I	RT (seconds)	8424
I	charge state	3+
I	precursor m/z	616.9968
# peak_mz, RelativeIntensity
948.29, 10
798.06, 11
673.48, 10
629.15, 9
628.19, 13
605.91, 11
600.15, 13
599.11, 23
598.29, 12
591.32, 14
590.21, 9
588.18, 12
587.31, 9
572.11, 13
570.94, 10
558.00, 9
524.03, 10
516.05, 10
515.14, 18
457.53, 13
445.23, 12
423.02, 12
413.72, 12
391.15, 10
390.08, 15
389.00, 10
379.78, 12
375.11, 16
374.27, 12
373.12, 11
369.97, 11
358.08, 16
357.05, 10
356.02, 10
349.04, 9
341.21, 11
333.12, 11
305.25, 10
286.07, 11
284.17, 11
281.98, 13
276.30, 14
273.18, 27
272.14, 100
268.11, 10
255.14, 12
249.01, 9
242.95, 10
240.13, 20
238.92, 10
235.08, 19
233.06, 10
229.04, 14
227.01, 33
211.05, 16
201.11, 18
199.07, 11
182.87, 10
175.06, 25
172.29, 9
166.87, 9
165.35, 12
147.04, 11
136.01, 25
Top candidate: (+42.01)-TEGVLPGLYLGNFIDAK
ID confidence: 0.50
Neutral mass: 1847.969 Da
Fragment assignments: 136.01 -> Y immonium; 147.04 -> y1; 255.14 -> b2-H2O; 272.14 -> b5²⁺; 333.12 -> y3; 572.11 -> b11²⁺; 605.91 -> y11²⁺

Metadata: Derived from Homo sapiens. Experimental condition: run type: fraction series; material: subcutaneous adipose tissue; fraction: gel slice 1. The proteins had been digested by trypsin. The spectra were recorded on Orbitrap Fusion Lumos. Fragment m/z values are accurate only to about 0.5.